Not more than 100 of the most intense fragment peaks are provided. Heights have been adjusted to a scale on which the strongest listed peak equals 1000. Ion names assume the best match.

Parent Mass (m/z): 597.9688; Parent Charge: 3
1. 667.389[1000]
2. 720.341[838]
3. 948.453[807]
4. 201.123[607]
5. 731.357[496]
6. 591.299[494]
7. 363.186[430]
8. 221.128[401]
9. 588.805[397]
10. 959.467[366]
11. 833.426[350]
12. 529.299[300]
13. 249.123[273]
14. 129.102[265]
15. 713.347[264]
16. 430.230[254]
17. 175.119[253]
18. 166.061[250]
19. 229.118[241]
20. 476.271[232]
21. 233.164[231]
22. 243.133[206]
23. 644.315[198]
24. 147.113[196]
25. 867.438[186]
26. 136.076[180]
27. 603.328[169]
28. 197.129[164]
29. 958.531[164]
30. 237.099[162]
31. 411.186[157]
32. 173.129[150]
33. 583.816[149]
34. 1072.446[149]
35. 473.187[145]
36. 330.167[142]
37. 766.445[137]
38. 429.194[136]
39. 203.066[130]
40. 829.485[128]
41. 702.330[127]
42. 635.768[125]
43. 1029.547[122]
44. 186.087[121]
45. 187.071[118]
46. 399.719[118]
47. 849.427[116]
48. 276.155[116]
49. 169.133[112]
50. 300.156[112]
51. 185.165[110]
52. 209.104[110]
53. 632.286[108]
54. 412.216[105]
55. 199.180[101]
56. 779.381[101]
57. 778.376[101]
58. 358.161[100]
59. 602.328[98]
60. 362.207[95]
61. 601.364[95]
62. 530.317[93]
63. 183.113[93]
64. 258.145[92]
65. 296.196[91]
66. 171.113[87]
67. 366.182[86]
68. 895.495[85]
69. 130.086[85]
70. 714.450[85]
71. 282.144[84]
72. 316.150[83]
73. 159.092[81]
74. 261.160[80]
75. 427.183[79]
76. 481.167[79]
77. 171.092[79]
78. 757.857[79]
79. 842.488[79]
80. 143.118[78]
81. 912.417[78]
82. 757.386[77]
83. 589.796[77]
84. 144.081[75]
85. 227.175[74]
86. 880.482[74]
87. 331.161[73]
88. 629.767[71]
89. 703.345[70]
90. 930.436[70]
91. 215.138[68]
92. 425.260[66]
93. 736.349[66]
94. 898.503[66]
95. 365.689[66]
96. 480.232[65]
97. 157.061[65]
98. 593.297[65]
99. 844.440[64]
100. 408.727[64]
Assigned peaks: 129.102: y1-H2O, 130.086: y1-NH3, 147.113: y1, 203.066: b2, 258.145: y2-H2O, 276.155: y2, 316.150: int. DSI, 330.167: int. ISE, 331.161: b3, 358.161: int. DIE, 363.186: y3, 366.182: b7++, 412.216: b4-H2O, 430.230: b4, 473.187: int. DIED, 476.271: y4, 480.232: b9++, 529.299: b5, 591.299: y5, 702.330: y6-H2O, 713.347: b7-H2O, 720.341: y6, 731.357: b7, 833.426: y7, 844.440: b8, 930.436: y8-H2O, 948.453: y8, 959.467: b9
Likeliest peptide: SDKVVDSIDIEDISEK
Certainty: very strong, 99%
Alternative assignments: none
Mods: none
Calculated mass: 1790.8786 Da
Error: +3.4 ppm
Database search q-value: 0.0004
Precursor neutral mass: 1790.885 Da

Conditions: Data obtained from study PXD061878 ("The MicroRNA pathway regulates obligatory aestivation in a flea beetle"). In terms of species, the sample is from Psylliodes chrysocephalus. Experimental condition: material: whole body, adult females (pool of 4). The protease here was trypsin. For these measurements the instrument was Q Exactive and fragmentation was done by HCD.